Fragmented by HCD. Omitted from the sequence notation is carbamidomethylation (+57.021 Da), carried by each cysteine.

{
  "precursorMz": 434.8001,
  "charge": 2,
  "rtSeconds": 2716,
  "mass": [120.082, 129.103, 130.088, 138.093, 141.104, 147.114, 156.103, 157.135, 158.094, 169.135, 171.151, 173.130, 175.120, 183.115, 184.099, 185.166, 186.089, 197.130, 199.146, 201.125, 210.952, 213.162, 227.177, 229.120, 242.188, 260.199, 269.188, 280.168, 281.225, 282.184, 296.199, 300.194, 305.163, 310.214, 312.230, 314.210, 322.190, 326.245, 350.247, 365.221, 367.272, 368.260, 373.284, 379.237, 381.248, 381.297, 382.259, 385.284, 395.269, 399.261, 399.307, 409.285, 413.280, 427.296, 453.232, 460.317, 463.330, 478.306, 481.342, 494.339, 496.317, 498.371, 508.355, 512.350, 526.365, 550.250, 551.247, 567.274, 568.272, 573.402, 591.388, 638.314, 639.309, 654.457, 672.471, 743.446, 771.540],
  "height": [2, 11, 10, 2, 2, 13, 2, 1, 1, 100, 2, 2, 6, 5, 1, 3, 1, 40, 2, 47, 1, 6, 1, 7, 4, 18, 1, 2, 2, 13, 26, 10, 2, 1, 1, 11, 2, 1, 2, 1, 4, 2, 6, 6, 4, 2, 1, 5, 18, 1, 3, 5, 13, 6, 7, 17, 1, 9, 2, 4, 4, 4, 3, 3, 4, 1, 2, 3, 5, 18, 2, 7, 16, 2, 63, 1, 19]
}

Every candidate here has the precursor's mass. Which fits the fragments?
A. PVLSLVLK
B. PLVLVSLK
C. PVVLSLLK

Answer: C
Match counts for b and y ions: 6 for A, 4 for B and 11 for C.

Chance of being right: 99%
Interpreted peaks: 129.103 [y1-18], 130.088 [y1-17], 147.114 [y1], 169.135 [a2], 171.151 [internal VV-28], 173.130 [internal LS-28], 183.115 [internal LS-18], 185.166 [internal VL-28], 197.130 [b2], 199.146 [internal VV], 201.125 [internal LS], 213.162 [internal VL], 227.177 [internal LL], 242.188 [y2-18], 260.199 [y2], 282.184 [internal VLS-18], 296.199 [b3], 300.194 [internal VLS], 312.230 [internal VVL], 314.210 [internal LSL], 373.284 [y3], 399.261 [internal VVLS], 409.285 [b4], 413.280 [internal VLSL], 427.296 [internal LSLL], 460.317 [y4], 478.306 [b5-18], 496.317 [b5], 573.402 [y5], 591.388 [b6-18], 654.457 [y6-18], 672.471 [y6], 771.540 [y7]